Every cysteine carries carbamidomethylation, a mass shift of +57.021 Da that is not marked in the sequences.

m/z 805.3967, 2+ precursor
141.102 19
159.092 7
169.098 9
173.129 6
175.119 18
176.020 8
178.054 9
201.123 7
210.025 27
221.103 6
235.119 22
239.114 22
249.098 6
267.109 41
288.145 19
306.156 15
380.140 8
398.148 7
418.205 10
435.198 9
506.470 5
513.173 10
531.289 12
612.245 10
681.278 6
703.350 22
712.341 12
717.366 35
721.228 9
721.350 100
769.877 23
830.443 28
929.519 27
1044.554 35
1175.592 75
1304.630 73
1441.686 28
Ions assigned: 141.102 = a2+; 159.092 = imm W; 169.098 = b2+; 175.119 = y1+; 235.119 = internal-PH; 239.114 = internal-HE-CO; 249.098 = internal-HE-H2O; 267.109 = internal-HE; 288.145 = b3-H2O+; 306.156 = b3+; 380.140 = internal-HEM-H2O; 398.148 = internal-HEM; 418.205 = y3+; 435.198 = b4+; 513.173 = internal-HEMD; 531.289 = y4+; 712.341 = y11-H2O++; 717.366 = y5+; 721.350 = y11++; 769.877 = y12++; 830.443 = y6+; 929.519 = y7+; 1044.554 = y8+; 1175.592 = y9+; 1304.630 = y10+; 1441.686 = y11+
Call: APHEMDVIWLNER, 0.99
Monoisotopic mass: 1608.7719 Da
Explained intensity: 85%
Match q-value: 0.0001
Measured neutral mass: 1608.779 Da
Order not shown by the fragments: N11-E12

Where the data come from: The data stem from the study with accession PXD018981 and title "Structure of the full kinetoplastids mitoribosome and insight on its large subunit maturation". The study's record names Leishmania tarentolae and Trypanosoma cruzi cruzi. Proteolytic enzyme: trypsin. The mass spectrometer used for acquisition was Q Exactive.